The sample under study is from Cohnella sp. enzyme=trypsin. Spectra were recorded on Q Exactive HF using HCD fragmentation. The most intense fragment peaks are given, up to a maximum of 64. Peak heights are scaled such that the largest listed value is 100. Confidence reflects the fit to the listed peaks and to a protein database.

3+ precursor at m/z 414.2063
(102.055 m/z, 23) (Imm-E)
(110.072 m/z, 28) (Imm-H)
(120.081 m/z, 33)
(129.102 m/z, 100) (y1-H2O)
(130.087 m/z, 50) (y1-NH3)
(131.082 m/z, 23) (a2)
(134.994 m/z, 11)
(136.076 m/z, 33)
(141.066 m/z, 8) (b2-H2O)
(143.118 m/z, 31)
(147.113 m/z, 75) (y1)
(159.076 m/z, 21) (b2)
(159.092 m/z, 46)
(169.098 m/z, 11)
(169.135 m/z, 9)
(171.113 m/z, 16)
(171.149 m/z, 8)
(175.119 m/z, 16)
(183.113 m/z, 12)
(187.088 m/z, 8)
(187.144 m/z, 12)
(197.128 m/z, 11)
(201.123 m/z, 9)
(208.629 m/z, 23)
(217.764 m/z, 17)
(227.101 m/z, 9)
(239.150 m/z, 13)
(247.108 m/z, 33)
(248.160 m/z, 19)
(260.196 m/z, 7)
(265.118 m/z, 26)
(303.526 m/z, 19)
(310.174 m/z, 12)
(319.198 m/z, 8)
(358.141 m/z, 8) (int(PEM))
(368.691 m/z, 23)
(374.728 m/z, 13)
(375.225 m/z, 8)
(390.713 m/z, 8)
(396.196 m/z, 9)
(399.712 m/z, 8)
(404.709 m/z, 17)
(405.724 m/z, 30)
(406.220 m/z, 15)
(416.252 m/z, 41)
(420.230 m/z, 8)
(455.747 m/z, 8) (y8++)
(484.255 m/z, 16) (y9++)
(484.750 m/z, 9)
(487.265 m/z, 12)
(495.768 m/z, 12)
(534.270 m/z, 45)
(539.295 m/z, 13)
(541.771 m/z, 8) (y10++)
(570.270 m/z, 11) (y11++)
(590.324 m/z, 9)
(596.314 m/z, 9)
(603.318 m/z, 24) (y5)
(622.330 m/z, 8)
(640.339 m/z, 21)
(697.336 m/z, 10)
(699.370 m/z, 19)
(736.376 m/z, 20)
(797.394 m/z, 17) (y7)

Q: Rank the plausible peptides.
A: TGDGLGHPEMVK
Match confidence: confident

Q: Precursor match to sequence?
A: Theoretical m/z 414.2045; mass error +4.3 ppm.